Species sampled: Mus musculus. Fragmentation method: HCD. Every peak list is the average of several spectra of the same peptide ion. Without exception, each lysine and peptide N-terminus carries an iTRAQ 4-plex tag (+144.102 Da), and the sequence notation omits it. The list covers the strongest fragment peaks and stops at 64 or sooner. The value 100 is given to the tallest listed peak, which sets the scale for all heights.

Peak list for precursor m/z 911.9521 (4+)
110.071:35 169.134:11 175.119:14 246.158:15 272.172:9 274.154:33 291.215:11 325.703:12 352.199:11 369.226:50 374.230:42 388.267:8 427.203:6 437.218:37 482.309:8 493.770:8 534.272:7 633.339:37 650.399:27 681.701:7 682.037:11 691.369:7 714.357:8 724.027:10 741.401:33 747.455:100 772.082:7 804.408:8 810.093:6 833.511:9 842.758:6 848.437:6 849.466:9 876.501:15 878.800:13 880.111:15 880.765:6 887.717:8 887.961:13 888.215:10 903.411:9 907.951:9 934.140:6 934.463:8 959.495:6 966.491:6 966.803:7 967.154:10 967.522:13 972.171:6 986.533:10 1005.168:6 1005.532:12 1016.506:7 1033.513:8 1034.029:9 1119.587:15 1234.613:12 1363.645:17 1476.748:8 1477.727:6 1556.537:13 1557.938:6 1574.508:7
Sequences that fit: {"EYPVPS[+79.9663]LPTRQSPLQNHLEDNEEPPALPPR": "low, 55%", "EYPVPSLPTRQS[+79.9663]PLQNHLEDNEEPPALPPR": "low, 40%"}
The fragments leave the site open.
Protein: Hematopoietic lineage cell-specific protein (Hcls1, P49710)
Protein positions: 322-351
Taxon: Mus musculus
Peak labels (first sequence):
- y1, 175.119
- y2, 272.172
- y3, 369.226
- y4, 482.309
- y6, 650.399
- y6++, 325.703
- y7, 747.455
- y7++, 374.230
- y8, 876.501
- y9, 1005.532
- y10, 1119.587
- y11, 1234.613
- y12, 1363.645
- y13, 1476.748
- y18++, 1033.513
- b1, 274.154
- b2, 437.218
- b3, 534.272
- b4, 633.339
- b15++, 959.495
- b16++, 1016.506
- b19+++, 804.408
- b20+++, 842.758
- b21+++, 880.765
- b23+++, 966.803
- y3-NH3, 352.199
- b12-H3PO4++, 741.401
- b16-H3PO4++, 967.522
- a1, 246.158
- imm. H, 110.071
- b23+++ 13C, 967.154
- y18++ 13C, 1034.029
- y13 13C, 1477.727